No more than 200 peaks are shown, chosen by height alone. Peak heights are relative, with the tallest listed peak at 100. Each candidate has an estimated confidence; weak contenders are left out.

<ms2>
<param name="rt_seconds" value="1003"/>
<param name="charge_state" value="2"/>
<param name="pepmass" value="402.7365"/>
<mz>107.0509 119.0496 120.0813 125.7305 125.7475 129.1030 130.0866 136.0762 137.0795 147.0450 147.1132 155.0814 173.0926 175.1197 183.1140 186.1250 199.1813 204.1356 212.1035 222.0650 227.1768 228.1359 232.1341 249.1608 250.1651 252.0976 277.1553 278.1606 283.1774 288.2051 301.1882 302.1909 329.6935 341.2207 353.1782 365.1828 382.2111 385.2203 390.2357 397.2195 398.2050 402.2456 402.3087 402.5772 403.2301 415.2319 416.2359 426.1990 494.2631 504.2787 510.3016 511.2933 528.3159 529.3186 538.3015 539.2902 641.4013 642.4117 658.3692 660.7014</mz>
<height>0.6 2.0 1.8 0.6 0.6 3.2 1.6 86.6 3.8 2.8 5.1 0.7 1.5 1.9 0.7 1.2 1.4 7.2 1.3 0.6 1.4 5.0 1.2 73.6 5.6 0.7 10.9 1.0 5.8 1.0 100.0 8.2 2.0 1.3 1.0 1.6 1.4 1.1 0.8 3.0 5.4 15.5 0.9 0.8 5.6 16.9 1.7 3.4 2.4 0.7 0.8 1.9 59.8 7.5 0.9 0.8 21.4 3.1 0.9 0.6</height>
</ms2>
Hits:
1. YILNPGK (very strong)
Formula: C38H61N9O10
Share of listed intensity explained: 89%
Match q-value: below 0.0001
Protein's organism: Nitratidesulfovibrio vulgaris
Neutral mass: 803.458 Da
Ion assignments:
mz,ion
129.10,y1-H2O
130.09,y1-NH3
136.08,Y immonium
137.08,Y immonium isotope
147.11,y1
155.08,int. PG
186.13,y2-H2O
199.18,int. IL-CO
204.14,y2
212.10,int. NP
227.18,int. IL
228.14,int. LN
249.16,a2
250.17,a2 isotope
277.16,b2
278.16,b2 isotope
283.18,y3-H2O
301.19,y3
302.19,y3 isotope
341.22,int. ILN
382.21,int. LNPG
390.24,b3
397.22,y4-H2O
398.21,y4-NH3
415.23,y4
416.24,y4 isotope
504.28,b4
511.29,y5-NH3
528.32,y5
529.32,y5 isotope
641.40,y6

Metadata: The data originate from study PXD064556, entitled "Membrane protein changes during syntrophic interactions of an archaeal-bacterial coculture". Species listed for the study: Nitratidesulfovibrio vulgaris str. Hildenborough and Methanococcus maripaludis S2. Sample conditions: material: whole cells; medium: CCMA medium, anaerobic, 37 °C; time: stationary phase. Digestion enzyme: trypsin. Recorded with HCD fragmentation (instrument: Orbitrap Exploris 480).